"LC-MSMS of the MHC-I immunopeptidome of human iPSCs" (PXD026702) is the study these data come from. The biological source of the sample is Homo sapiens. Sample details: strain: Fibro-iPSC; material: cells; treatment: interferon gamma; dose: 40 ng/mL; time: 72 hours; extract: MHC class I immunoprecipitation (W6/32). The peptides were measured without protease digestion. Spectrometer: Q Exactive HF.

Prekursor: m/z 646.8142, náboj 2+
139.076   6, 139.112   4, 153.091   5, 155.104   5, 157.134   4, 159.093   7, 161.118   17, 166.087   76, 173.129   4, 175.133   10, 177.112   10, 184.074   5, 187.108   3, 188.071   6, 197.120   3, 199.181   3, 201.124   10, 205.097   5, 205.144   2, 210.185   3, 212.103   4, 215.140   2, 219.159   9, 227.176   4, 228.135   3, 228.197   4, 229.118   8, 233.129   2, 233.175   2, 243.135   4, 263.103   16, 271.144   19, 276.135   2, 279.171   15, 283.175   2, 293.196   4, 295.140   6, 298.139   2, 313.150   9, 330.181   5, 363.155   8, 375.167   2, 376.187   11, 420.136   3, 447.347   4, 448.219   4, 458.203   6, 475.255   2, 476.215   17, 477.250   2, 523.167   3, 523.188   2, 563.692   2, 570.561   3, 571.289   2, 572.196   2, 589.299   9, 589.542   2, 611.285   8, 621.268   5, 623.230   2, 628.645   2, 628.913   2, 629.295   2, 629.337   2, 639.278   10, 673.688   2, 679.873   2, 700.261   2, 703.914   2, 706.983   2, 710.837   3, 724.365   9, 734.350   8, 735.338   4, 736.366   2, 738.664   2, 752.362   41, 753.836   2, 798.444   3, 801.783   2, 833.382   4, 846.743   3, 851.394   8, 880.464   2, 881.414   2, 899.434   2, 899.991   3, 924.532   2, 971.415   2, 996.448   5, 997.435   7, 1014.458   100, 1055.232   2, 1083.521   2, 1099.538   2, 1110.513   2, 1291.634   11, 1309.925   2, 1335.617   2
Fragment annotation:
166.087	y1
279.171	y2
375.167	b3
476.215	b4
639.278	b5
752.362	b6
899.434	b7
1014.458	b8
376.187	y3-H2O
458.203	b4-H2O
621.268	b5-H2O
734.350	b6-H2O
735.338	b6-NH3
881.414	b7-H2O
996.448	b8-H2O
997.435	b8-NH3
1110.513	b9-NH3
233.129	a2
448.219	a4
611.285	a5
724.365	a6
201.124	DL-CO internal
212.103	PN internal
229.118	DL internal
263.103	FD internal
295.140	PNT-H2O internal
313.150	PNT internal
589.299	PNTYI internal
736.366	PNTYIF internal
ID: YPNTYIFDLF [98%]
Modifications: none; Chemical formula: C65H85N11O17; Calculated monoisotopic mass: 1291.6125 Da; Backbone bonds with an ion: 7 of 9; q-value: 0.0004; Protein's organism: Homo sapiens; Neutral mass: 1291.614 Da